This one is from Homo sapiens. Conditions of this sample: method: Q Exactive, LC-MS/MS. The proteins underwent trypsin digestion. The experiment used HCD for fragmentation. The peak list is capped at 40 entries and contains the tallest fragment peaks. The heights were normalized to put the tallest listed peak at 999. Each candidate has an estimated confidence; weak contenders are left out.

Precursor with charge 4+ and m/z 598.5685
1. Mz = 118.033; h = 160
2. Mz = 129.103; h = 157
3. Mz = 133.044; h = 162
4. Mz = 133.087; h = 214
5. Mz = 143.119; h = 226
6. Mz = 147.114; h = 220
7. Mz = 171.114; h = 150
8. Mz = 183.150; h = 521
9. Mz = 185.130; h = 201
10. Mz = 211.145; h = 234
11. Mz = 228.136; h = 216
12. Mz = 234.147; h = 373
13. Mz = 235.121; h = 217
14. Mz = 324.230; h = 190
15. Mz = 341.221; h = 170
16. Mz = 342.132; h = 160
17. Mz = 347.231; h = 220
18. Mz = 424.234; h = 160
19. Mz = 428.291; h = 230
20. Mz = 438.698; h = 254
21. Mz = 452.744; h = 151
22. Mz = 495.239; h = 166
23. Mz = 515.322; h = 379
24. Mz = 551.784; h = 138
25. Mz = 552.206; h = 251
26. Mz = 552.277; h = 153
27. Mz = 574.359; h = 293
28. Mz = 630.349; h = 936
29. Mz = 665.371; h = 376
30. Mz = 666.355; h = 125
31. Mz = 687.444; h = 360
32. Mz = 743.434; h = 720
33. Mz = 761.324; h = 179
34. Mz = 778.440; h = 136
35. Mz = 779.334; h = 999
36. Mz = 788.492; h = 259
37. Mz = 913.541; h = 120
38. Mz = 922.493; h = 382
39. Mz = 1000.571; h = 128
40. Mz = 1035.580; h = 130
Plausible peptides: {"HPDSDLNPILAVGNC(cam)TLNLLSK": "high, 99%"}
Elemental formula: C103H171N29O34S
Monoisotopic mass: 2390.2264 Da
Matched intensity: 45%
Protein's organism: Homo sapiens
Order taken from the database: H1-P2, D3-D5, L6-N7, A11-C15, N18-L19
Fragment ions: 147.114 (y1); 234.147 (y2); 347.231 (y3); 574.359 (y5); 687.444 (y6); 788.492 (y7); 235.121 (b2); 552.206 (b5); 779.334 (b7); 438.698 (b8++); 495.239 (b9++); 551.784 (b10++); 129.103 (y1-H2O); 761.324 (b7-H2O); 228.136 (int(AVG)); 324.230 (int(PIL)); 341.221 (int(LNL)); 133.044 (imm. C(cam))